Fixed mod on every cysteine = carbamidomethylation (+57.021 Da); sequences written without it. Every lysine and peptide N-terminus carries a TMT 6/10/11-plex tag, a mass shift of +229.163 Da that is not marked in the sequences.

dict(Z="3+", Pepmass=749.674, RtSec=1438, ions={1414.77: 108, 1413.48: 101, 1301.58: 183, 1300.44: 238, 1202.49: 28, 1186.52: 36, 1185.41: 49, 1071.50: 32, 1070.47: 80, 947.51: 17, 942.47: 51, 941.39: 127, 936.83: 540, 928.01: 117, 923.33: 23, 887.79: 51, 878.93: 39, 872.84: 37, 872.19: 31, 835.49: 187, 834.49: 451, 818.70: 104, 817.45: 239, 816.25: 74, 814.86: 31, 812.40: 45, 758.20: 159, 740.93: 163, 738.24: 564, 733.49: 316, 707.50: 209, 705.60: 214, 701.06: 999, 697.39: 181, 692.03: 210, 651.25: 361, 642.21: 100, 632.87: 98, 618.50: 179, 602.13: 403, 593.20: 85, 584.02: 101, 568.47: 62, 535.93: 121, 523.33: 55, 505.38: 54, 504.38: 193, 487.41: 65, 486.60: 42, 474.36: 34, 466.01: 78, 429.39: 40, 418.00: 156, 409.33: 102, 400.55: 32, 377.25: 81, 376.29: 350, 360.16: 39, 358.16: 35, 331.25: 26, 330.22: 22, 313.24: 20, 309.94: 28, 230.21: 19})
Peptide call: QAS[+79.9663]DTEEDDITDNQK
Reliability: 90%
Could also be: QASDT[+79.9663]EEDDITDNQK, 5%
The doubt is over which residue is modified.
Modified residues: phosphorylation on S3
Chemical formula: C82[13C]8H146N21[15N]2O41P
Share of listed intensity explained: 54%
Cleavages seen: 11 of 14
Protein match: Ubinuclein-2 (UBN2, Q6ZU65)
Protein positions: 248-262
Measured neutral mass: 2246.000 Da
Peak identities, assuming the first: 309.94 y3++, 330.22 a1, 376.29 y1, 377.25 y1 isotope, 418.00 y5++, 429.39 b2, 474.36 y6++, 504.38 y2, 505.38 y2 isotope, 535.93 b7++, 593.20 b8++, 602.13 b9-H3PO4++, 618.50 y3, 707.50 b10++, 733.49 y4, 758.20 b11++, 812.40 b5, 817.45 y5-NH3 or y12-H2O++, 834.49 y5, 835.49 y5 isotope, 872.84 b13++, 923.33 b6-H2O, 936.83 b14++, 941.39 b6, 942.47 b6 isotope, 947.51 y6, 1070.47 b7, 1071.50 b7 isotope, 1185.41 b8, 1186.52 b8 isotope, 1202.49 b9-H3PO4, 1300.44 b9, 1301.58 b9 isotope, 1413.48 b10

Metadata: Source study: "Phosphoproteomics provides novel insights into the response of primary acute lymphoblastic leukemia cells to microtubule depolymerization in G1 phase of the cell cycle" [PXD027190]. The material is from Homo sapiens. Sample conditions: strain: ALL-5 primary acute lymphoblastic leukemia cells; material: cells (G1 phase, elutriated); health: acute lymphoblastic leukemia; medium: Iscove's Modified Dulbecco's Medium with supplements; extract: phosphopeptide enriched (TiO2 and Fe-NTA). Protease used: trypsin. The measurements were made on Orbitrap Fusion Lumos. Fragment m/z values are accurate only to about 0.5.